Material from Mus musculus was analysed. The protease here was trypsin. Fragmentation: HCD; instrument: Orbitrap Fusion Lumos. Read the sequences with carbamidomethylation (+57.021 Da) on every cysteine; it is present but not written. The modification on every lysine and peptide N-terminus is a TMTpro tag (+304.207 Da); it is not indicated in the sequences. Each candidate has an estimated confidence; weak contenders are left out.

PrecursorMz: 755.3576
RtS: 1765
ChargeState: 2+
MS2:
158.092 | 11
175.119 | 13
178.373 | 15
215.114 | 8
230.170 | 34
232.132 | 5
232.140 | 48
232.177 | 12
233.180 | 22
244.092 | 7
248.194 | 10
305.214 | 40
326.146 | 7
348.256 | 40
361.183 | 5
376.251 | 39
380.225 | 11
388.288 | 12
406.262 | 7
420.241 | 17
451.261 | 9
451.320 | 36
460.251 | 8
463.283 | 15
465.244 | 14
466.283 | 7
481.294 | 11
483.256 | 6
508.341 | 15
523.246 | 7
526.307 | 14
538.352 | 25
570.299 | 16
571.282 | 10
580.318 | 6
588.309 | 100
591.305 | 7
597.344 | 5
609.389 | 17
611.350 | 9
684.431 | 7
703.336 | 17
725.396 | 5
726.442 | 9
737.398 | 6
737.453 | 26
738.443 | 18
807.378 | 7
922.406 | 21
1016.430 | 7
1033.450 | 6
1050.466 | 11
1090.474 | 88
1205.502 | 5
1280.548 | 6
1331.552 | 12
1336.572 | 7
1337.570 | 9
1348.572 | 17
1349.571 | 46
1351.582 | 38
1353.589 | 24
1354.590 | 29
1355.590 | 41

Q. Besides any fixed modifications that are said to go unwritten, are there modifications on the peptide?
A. No modifications to list.

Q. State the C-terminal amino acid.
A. Arginine, R.

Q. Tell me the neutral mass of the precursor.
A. Multiplying (m/z − 1.00728) by 2 gives a neutral mass of 1508.701 Da.

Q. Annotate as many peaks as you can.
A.
- y1 +R, 175.119
- y2 +G, 232.140
- y3 +E, 361.183
- y4 +V, 460.251
- y5 +Q, 588.309
- y6 +D, 703.336
- y9 +NSE, 1033.450
- y10 +G, 1090.474
- b1 +D, 420.241
- b3 +GN, 591.305
- b5 +SE, 807.378
- b6 +D, 922.406
- b7 +Q, 1050.466
- y1-17, 158.092
- y2-17, 215.114
- y5-18, 570.299
- y5-17, 571.282
- y9-17, 1016.430
- cleaved tag, 305.214

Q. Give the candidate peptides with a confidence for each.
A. DGNSEDQVEGR
Match confidence: 99%

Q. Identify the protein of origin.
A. Protein phosphatase 1 regulatory subunit 1B (Ppp1r1b, Q60829), residues 168 to 178.

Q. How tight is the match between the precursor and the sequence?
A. Theory gives m/z 755.3587; the error is then -1.4 ppm.